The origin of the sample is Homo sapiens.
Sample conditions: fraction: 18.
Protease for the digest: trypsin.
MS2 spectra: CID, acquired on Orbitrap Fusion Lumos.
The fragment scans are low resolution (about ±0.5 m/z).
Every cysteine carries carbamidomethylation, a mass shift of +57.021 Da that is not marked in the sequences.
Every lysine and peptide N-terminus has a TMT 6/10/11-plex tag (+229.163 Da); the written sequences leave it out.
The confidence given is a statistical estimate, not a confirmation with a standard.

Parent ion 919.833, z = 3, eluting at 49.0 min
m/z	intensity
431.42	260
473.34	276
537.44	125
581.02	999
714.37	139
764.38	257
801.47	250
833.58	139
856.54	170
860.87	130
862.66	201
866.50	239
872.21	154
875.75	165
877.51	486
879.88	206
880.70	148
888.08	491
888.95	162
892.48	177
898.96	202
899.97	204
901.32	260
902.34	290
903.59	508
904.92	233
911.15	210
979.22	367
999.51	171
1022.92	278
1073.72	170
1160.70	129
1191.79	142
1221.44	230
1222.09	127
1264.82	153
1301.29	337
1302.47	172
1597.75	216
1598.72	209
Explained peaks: 431.42 [y3 2+], 1073.72 [y5], 537.44 [y5 2+], 1160.70 [y6], 581.02 [y6 2+], 879.88 [y12 2+], 979.22 [y14 2+], 1022.92 [y15 2+], 1221.44 [y19 2+], 714.37 [b5], 801.47 [b6], 999.51 [b8], 1597.75 [b14], 1191.79 [b19 2+], 1598.72 [b14 isotope]
Call: SPTAQSPTPSVEADSPDQKK
How sure: 0.90
Mods: only the fixed ones
Molecular formula: C110[13C]12H200N27[15N]3O41
Calculated mass: 2756.4801 Da
Intensity explained: 40%
Cleavages seen: 8 of 19
Order not shown by the fragments: P2-Q5, P7-T8, P9-D14, P16-D17, Q18-K19